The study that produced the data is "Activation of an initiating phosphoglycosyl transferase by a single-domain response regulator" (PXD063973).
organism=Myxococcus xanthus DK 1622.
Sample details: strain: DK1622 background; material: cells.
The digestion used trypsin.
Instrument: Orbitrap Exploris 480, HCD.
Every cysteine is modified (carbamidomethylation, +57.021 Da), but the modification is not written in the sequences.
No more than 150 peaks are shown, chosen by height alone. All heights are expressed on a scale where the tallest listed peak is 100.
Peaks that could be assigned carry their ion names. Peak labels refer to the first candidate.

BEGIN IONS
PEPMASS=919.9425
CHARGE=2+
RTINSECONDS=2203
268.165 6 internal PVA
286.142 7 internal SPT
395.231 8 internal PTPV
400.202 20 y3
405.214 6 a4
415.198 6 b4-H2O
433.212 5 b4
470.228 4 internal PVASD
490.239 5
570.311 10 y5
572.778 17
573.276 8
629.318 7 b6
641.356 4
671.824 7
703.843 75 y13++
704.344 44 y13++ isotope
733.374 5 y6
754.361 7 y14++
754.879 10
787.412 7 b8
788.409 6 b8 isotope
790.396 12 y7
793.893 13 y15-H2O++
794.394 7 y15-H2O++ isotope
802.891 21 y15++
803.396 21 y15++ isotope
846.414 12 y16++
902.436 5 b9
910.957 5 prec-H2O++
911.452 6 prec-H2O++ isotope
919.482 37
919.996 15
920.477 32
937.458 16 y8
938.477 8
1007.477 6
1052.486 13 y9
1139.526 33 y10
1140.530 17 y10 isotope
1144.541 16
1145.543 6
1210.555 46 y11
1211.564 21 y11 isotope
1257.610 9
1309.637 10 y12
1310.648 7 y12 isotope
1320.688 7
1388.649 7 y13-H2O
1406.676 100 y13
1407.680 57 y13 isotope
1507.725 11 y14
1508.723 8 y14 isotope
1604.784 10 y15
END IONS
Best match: FSPTPVASDFGYGLHLM
P(correct): 0.99
Alternatives: none in contention
Modified residues: none; Chemical formula: C86H123N19O24S; Theoretical neutral mass: 1837.8709 Da; Matched intensity: 78%; From protein: Uncharacterized protein (MXAN_3953, Q1D5E0); Position in protein: 575-591; Species: Myxococcus xanthus; Measured neutral mass: 1837.870 Da; Order not shown by the fragments: G13-L14, H15-M17